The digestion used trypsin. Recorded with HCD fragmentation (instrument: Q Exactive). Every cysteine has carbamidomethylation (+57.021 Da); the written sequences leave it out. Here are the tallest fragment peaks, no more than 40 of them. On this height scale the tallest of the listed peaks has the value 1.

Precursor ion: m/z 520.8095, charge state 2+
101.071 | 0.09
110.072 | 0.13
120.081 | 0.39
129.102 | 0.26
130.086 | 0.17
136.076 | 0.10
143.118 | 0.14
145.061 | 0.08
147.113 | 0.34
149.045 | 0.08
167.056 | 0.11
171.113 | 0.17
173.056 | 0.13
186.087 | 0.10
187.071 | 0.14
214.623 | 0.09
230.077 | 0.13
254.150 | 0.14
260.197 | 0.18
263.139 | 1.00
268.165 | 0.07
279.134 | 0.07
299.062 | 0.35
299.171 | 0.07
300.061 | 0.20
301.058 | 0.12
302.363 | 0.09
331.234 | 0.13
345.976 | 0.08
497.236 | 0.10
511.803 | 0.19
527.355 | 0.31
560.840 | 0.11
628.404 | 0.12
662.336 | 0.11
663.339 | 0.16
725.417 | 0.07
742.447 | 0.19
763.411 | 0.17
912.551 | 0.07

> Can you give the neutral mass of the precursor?
That works out to 1039.604 Da: (m/z − 1.00728) × 2.

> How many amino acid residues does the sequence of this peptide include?
Number of residues: 10.

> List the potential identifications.
QGINTPVALK [confident]

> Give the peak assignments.
101.071: a1, 129.102: y1-H2O, 130.086: y1-NH3, 147.113: y1, 186.087: b2, 260.197: y2, 268.165: int. PVA, 299.171: b3, 331.234: y3, 497.236: b5-NH3, 511.803: precursor-H2O^2+, 527.355: y5, 628.404: y6, 725.417: y7-NH3, 742.447: y7, 763.411: b8-H2O, 912.551: y9

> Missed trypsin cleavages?
No, none.